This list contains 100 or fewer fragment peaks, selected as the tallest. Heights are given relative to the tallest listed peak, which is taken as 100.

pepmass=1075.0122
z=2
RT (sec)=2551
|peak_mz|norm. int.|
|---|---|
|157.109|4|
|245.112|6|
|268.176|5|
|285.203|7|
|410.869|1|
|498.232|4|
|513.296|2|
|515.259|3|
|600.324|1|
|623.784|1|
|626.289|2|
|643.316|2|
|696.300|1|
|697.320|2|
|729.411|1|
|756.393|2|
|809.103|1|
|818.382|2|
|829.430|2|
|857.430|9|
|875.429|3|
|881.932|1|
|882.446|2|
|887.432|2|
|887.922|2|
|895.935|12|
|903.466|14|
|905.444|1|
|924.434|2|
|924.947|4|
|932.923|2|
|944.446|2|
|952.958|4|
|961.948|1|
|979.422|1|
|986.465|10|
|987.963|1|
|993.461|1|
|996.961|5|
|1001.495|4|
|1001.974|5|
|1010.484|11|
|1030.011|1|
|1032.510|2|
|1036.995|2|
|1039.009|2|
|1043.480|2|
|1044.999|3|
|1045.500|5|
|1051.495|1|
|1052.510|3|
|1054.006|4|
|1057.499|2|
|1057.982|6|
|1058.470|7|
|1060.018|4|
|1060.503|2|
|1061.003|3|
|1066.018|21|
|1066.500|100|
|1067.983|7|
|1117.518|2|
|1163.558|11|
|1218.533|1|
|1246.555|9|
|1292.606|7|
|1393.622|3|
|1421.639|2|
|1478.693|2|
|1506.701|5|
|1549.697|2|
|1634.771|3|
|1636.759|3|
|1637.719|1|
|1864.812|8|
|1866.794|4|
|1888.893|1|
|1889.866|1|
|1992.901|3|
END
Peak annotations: 245.11 is y2; 268.18 is b2-NH3; 285.20 is b2; 498.23 is y5-NH3; 513.30 is b4; 515.26 is y5; 600.32 is b5; 623.78 is b10²⁺; 626.29 is y6-NH3; 643.32 is y6; 697.32 is b11²⁺; 756.39 is y7; 829.43 is a7; 857.43 is b7; 887.43 is b14-NH3²⁺; 895.94 is b14²⁺; 903.47 is y8; 924.43 is b15²⁺; 932.92 is y16²⁺; 944.45 is b16-NH3²⁺; 952.96 is b16²⁺; 986.47 is b8; 987.96 is y17-H2O²⁺; 996.96 is y17²⁺; 1001.50 is b17²⁺; 1032.51 is y9; 1066.02 is parent-H2O²⁺; 1066.50 is parent-NH3²⁺; 1117.52 is b9; 1163.56 is y10; 1246.56 is b10; 1292.61 is y11; 1393.62 is b11; 1421.64 is y12; 1506.70 is b12; 1549.70 is y13; 1634.77 is b13; 1636.76 is y14; 1864.81 is y16; 1992.90 is y17
Peptide: RKPMSQEEMEFIQRGGPE, confident, 99%
PTMs: none | Chemical formula: C90H145N27O30S2 | Explained intensity: 73% | Bonds covered: 16 of 17 | Measured neutral mass: 2148.010 Da | Residues whose order the peaks leave open: P3-M4

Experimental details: Organism(s): Mus musculus. The sample: strain: NRAS-mutated mouse melanoma cells; material: cultured melanoma cells; medium: HAM F-12 with 10% fetal bovine serum; extract: anti-ARAF immunoprecipitation, on-bead tryptic digest. Proteins were subjected to digestion with trypsin. Spectra were acquired by HCD fragmentation; the instrument was Q Exactive HF-X.